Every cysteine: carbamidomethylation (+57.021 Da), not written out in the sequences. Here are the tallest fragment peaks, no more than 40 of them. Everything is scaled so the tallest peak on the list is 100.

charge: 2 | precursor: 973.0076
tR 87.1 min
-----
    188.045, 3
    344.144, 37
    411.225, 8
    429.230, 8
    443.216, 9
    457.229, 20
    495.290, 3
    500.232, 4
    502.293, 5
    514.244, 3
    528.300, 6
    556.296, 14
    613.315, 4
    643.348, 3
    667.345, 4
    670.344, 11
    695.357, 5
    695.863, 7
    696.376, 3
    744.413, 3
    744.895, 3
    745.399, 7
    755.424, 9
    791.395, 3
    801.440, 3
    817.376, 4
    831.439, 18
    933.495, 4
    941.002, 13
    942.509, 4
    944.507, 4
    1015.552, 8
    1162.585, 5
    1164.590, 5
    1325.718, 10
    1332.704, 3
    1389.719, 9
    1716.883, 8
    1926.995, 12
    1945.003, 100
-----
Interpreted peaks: y6 at 744.413 | y7 +S at 831.439 | y8 +L at 944.507 | y9 +A at 1015.552 | y10 +M(+15.99) at 1162.585 | y12 +GL at 1332.704 | y13 +G at 1389.719 | y13(2+) at 695.357 | y14(2+) +V at 744.895 | y15(2+) +L at 801.440 | y16 +D at 1716.883 | b3 +IDD at 344.144 | b4 +L at 457.229 | b5 +V at 556.296 | b6 +G at 613.315 | b7 +G at 670.344 | y13-CH4SO at 1325.718 | a4 at 429.230 | a5 at 528.300 | precursor-CH4SO(2+) at 941.002 | precursor at 1945.003 | internal DDLV at 443.216 | y13(2+)+i at 695.863
Proposed peptide: IDDLVGGLM(+15.99)ALSELHAFK
Confidence in the match: 0.99
PTMs: oxidation on M9
Elemental formula: C87H141N21O27S
Theoretical neutral mass: 1944.0026 Da
Precursor mass error: -1.0 ppm
Cleavages seen: 11 of 17
Observed mass: 1944.001 Da
Order not shown by the fragments: I1-D2, E13-K18

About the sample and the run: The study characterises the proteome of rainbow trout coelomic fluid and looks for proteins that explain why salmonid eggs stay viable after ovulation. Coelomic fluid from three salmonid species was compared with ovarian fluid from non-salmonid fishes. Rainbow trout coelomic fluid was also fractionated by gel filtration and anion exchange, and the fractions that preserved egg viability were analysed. Digest: trypsin. Measurements were performed with timsTOF Pro as the instrument.